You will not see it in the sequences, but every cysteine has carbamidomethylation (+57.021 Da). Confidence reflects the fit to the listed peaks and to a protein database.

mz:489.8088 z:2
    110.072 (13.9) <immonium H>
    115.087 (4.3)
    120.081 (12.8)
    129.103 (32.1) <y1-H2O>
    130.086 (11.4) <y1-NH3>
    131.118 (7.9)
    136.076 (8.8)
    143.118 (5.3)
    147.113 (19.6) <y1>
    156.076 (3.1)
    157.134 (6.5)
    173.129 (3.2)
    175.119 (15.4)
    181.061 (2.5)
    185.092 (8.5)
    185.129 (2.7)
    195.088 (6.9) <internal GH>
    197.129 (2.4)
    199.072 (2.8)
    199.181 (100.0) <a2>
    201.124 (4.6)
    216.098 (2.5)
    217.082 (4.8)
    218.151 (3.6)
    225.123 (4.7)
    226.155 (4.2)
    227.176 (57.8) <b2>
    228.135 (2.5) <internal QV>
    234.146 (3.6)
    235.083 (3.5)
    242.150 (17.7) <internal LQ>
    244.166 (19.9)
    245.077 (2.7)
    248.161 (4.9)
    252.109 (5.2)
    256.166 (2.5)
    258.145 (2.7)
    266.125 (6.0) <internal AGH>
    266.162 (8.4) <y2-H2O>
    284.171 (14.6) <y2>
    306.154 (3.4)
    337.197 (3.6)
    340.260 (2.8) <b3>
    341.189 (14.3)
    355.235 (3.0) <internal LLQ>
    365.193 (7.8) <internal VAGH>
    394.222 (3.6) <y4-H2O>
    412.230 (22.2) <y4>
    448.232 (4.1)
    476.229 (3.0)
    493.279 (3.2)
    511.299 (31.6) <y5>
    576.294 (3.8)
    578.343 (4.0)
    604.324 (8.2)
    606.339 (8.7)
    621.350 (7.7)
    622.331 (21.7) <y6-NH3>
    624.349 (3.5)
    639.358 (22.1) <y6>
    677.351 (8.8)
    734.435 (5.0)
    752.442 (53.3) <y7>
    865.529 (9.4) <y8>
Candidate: LLLQVAGHK (high, 99%)
Elemental formula: C45H79N13O11
Theoretical neutral mass: 977.6022 Da
Mass error: +0.9 ppm
Explained intensity: 66%
Cleavages seen: 7 of 8
Order not shown by the fragments: A6-G7

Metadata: Proteins were cut into peptides with trypsin. Data acquired on Q Exactive.